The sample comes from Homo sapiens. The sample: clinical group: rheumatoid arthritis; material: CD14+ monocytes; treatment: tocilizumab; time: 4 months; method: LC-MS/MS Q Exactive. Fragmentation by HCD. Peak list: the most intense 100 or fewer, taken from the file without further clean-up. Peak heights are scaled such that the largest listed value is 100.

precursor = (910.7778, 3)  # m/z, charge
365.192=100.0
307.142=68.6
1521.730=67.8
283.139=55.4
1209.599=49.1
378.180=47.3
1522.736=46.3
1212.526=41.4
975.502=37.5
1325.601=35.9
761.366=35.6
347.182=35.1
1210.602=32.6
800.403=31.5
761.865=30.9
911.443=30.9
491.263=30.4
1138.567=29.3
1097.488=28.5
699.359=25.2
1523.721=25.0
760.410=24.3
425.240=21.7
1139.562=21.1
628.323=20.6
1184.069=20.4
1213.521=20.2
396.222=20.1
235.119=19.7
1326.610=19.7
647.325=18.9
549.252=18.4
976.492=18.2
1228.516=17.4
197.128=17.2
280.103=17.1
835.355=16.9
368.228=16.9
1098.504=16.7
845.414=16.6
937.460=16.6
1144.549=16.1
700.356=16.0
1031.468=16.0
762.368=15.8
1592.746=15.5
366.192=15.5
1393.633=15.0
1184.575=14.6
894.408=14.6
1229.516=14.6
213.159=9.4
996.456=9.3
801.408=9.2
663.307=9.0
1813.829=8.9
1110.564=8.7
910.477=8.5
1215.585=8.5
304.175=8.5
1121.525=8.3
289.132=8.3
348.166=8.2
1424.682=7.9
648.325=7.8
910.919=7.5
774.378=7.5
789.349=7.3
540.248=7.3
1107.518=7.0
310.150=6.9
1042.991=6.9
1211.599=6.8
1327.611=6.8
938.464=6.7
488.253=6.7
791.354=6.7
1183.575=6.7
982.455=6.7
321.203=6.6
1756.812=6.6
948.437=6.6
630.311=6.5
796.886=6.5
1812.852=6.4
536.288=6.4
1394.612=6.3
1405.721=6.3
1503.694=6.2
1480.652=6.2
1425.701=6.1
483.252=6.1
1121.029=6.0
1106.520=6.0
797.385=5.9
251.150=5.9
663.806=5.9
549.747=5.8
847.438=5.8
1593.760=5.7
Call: LNHPGQISAGYAPVLDC[+57.0215]HTAHIAC[+57.0215]K (confidence 0.99)
Chemical formula: C118H184N36O35S2 | Precursor error: -1.8 ppm | Explained intensity: 74% | Bond coverage: 20 of 24 | Protein: Elongation factor 1-alpha 1 (EEF1A1, P68104) | Neutral mass: 2729.312 Da
Assigned peaks:
y2+ 307.14
y3+ 378.18
y4+ 491.26
y5+ 628.32
y6+ 699.36
y7+ 800.40
y8+ 937.46
y9+ 1097.49
y9++ 549.25
y10+ 1212.53
y11+ 1325.60
y11++ 663.31
y12+ 1424.68
y13+ 1521.73
y13++ 761.37
y14+ 1592.75
y14++ 796.89
y16+ 1812.85
y20++ 1106.52
y22++ 1183.58
b3+ 365.19
b6+ 647.33
b7+ 760.41
b8+ 847.44
b10+ 975.50
b10++ 488.25
b11+ 1138.57
b12+ 1209.60
b14+ 1405.72
y2-H2O+ 289.13
y9-H2O++ 540.25
b3-H2O+ 347.18
b3-NH3+ 348.17
b20-H2O++ 1042.99
a11+ 1110.56
int(PV) 197.13
int(VL) 213.16
int(HP) 235.12
int(HI) 251.15
int(PGQ) 283.14
int(HTA) 310.15
int(PGQI) 396.22
int(PVLD) 425.24
int(PGQIS) 483.25
b3+ isotope 366.19
b6+ isotope 648.33
y11++ isotope 663.81
y6+ isotope 700.36
y13++ isotope 761.87
y13++ 2nd isotope 762.37
y14++ isotope 797.39
y7+ isotope 801.41
y8+ isotope 938.46
b11+ isotope 1139.56
b12+ isotope 1210.60
b12+ 2nd isotope 1211.60
y10+ isotope 1213.52
y11+ isotope 1326.61
y11+ 2nd isotope 1327.61
y13+ isotope 1522.74
y14+ isotope 1593.76